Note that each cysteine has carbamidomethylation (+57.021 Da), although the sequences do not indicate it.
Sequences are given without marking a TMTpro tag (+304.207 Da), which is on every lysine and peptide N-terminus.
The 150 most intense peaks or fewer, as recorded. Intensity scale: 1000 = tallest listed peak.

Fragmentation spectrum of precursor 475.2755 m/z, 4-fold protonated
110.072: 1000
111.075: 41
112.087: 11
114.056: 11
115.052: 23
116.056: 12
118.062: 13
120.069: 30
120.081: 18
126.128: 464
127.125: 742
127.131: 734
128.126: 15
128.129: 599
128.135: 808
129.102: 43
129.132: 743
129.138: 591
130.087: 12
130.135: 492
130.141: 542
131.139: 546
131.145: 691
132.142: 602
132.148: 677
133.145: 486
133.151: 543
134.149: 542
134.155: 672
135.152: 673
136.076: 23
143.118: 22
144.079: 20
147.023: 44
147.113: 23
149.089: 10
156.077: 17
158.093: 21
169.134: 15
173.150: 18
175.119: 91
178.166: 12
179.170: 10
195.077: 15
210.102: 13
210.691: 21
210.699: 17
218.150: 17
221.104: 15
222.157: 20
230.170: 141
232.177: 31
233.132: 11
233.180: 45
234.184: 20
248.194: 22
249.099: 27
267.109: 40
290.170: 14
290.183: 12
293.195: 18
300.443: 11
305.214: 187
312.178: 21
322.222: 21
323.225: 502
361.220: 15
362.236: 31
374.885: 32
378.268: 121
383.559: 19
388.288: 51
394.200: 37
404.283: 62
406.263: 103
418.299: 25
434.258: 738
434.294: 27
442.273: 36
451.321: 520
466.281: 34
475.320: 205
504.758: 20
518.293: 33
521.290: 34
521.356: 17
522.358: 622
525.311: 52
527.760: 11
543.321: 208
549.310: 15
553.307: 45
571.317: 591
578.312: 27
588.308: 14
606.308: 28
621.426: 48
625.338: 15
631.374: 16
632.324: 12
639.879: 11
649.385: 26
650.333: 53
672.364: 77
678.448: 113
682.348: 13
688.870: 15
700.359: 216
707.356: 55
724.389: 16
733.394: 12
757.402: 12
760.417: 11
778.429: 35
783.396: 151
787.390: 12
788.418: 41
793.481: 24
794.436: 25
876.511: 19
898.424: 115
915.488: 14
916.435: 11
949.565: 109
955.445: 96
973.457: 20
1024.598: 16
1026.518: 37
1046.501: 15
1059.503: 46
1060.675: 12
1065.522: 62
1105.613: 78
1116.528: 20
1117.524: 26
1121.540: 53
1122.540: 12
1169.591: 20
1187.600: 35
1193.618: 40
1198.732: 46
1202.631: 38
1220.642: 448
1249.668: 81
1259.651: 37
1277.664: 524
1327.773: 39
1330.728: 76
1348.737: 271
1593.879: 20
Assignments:
y1	451.321
y2	522.358
y3	678.448
y4	793.481
y7++	525.311
b1	406.263
b8	1105.613
b9	1220.642
b10++	688.870
b11++	724.389
y1-NH3	434.294
b9-H2O	1202.631
a1	378.268
imm R-NH3	112.087
cleaved tag	305.214
reporter	126.128
reporter	127.125
reporter	127.131
reporter	128.126
reporter	128.129
reporter	128.135
reporter	129.132
reporter	129.138
reporter	130.135
reporter	130.141
reporter	131.139
reporter	131.145
reporter	132.142
reporter	132.148
reporter	133.145
reporter	133.151
reporter	134.149
reporter	134.155
reporter	135.152
First choice: TCVLAAQGDRAK (prob. 95%)
Mods: only the fixed ones | Monoisotopic mass: 1897.0701 Da | Precursor error: +1.5 ppm | Share of listed intensity explained: 64% | Cleavages seen: 6 of 11 | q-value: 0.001 | From protein: Zinc finger MYND domain-containing protein 10 (ZMYND10, O75800) | Position in protein: 429-440 | Protein's organism: Homo sapiens | Observed mass: 1897.073 Da | Residues the ladder does not order: C2-A5, A6-G8

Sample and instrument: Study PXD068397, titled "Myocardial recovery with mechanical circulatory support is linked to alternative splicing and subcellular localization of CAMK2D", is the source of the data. The sample was sourced from Homo sapiens. The digestion used trypsin. Source instrument: Q Exactive HF-X. These are deconvoluted peaks, so an ion of higher charge, the precursor included, can appear at its 1+ m/z.